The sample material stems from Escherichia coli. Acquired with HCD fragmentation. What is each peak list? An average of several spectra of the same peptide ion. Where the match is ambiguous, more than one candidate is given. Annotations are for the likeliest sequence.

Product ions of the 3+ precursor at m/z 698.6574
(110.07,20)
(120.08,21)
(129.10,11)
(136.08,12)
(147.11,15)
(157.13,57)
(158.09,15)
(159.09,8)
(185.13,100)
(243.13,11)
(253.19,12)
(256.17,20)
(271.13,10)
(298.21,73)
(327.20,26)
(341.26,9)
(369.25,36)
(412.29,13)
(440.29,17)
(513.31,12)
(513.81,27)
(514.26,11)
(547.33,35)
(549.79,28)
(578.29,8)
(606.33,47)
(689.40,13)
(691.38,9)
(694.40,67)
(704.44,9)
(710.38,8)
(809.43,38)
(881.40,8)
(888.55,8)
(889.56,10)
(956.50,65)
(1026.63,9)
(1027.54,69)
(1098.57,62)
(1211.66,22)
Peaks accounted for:
ion	m/z
y15²⁺	881.40
a2	158.09
Imm-H	110.07
Imm-F	120.08
Top candidate: NAFAFFHDIFGTGNQHDR
Certainty: 0.60
Lower-ranked matches: none close